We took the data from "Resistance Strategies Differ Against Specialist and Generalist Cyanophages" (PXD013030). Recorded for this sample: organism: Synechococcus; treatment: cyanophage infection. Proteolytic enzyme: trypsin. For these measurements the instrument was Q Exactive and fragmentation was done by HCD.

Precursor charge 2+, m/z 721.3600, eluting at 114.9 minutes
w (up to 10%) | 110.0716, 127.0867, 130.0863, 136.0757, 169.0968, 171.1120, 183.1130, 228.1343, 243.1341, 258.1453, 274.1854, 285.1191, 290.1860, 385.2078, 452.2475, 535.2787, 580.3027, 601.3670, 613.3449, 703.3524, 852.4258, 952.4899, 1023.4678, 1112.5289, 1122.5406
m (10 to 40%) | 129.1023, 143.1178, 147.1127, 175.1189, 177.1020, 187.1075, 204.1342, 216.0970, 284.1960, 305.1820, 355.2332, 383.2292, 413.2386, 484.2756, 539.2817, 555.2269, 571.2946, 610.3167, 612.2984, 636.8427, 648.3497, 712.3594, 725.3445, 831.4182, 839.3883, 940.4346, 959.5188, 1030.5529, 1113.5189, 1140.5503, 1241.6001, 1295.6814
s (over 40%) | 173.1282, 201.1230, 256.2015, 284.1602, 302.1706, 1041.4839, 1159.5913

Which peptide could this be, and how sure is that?
SLTVTTNN(deam)ASFTGK [very strong]

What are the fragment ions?
1041.4839 (y10), 173.1282 (a2), 201.1230 (b2), 284.1602 (b3-H2O), 302.1706 (b3), 940.4346 (y9), 839.3883 (y8), 383.2292 (b4-H2O), 610.3167 (y6), 725.3445 (y7), 129.1023 (y1-H2O), 1140.5503 (y11), 1241.6001 (y12), 539.2817 (y5), 305.1820 (y3), 187.1075 (y2-NH3), 216.0970 (internal TN), 204.1342 (y2), 147.1127 (y1), 612.2984 (y12-H2O++), 484.2756 (b5-H2O), 712.3594 (precursor-H2O++), 452.2475 (y4), 1122.5406 (y11-H2O), 1023.4678 (y10-H2O), 130.0863 (y1-NH3), 183.1130 (b2-H2O)

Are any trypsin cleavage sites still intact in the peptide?
It has none.

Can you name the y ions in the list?
y1, y2, y3, y4, y5, y6, y7, y8, y9, y10, y11 and y12.

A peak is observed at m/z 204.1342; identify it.
m/z 204.1342 is identified as y2, representing the last 2 residues (GK), charge 1+.

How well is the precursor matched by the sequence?
m/z (calc) = 721.3621; error = -2.9 ppm.